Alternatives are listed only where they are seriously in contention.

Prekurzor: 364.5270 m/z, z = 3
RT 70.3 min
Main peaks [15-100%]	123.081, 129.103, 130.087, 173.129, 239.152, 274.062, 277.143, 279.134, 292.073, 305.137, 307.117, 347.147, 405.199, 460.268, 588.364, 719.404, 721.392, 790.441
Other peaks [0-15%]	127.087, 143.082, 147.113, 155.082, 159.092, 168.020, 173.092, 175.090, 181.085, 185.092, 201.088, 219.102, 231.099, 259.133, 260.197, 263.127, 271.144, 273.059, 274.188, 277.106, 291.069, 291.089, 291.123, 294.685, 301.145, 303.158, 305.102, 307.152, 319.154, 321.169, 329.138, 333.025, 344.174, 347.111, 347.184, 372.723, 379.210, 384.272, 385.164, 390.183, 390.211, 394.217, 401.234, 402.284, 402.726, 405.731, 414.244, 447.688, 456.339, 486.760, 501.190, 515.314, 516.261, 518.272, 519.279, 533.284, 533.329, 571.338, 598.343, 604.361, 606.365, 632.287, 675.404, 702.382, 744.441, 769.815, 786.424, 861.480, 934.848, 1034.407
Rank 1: TEAAMKVRW
Match probability: 99%
PTMs: none
Formula: C48H78N14O13S
Monoisotopic mass: 1090.5593 Da
Precursor error: -0.2 ppm
Matched intensity: 27%
Backbone bonds with an ion: 5 of 8
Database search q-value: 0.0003
Protein match: HEAT repeat-containing protein 6 (HEATR6, Q6AI08)
Protein positions: 966-974
Ion assignments: y4 588.364, y5 719.404, y3 460.268, y6 790.441, imm. W 159.092, y7 861.480, b2 231.099, y4-NH3 571.338, y4 2+ 294.685, y8-H2O 2+ 486.760, y2-NH3 344.174, y5-NH3 702.382, internal-KVR 384.272, internal-MKVR 515.314

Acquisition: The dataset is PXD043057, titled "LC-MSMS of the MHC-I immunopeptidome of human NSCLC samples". The sample comes from Homo sapiens. Sample conditions: material: lung tumor tissue; clinical group: non-small cell lung carcinoma; extract: MHC class I immunoprecipitation (W6/32), eluted peptides. The analysis was done without digesting the sample with a protease. Instrument | orbitrap.